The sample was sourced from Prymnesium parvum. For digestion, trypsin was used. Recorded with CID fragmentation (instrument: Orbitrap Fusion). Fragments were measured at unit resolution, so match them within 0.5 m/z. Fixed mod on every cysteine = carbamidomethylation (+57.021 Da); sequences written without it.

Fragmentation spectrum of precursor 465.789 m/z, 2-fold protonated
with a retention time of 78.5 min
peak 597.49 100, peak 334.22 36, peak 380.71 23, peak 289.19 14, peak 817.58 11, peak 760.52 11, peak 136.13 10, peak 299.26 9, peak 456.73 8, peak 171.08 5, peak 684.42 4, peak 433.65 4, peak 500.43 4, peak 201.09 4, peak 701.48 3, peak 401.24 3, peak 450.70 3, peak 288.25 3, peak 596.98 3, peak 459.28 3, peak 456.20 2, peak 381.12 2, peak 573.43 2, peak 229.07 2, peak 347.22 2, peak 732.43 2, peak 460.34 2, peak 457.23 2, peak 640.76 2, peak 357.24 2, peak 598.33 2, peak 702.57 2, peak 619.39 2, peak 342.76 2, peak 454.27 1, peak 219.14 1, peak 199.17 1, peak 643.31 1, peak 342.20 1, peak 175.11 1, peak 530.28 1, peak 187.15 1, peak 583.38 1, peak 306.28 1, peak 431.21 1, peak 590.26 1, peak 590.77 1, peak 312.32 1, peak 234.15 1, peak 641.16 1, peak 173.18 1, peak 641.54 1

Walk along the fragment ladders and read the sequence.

Taking the precursor at m/z 465.789 with its charge of 2+, we get a neutral mass of 929.563 Da.

y series, read from the C-terminus, starting from water plus a proton (19.018):
y2 288.25: +269.23 = possibly L/I + R (order not shown)
y3 401.24: +112.99 = L/I
y4 500.43: +99.19 = V
y5 597.49: +97.06 = P
y6 760.52: +163.03 = Y
y7 817.58: +57.06 = G
How far from the last y ion to MH+? 112.99 = L/I

Beginning at a proton (1.007), read the b ions from the N-terminus:
b2 171.08: +170.07 = possibly A + V, or G + L/I (order not shown)
b3 334.22: +163.14 = Y

Reading, N- to C-terminus: LGYPVL[gap 269.23] (unresolved stretches are given as masses). L stands for leucine or isoleucine, which have the same mass.

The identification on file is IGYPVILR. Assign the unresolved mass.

LR accounts for the 269.23 gap (calc. 269.185).
Total: 929.570 Da calculated, 929.563 Da from the precursor.

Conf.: high
Fragment annotation:
288.25	y2
401.24	y3
500.43	y4
597.49	y5
299.26	y5^2
760.52	y6
380.71	y6^2
817.58	y7
171.08	b2
334.22	b3
456.73	parent-H2O^2
136.13	immonium Y
598.33	y5 13C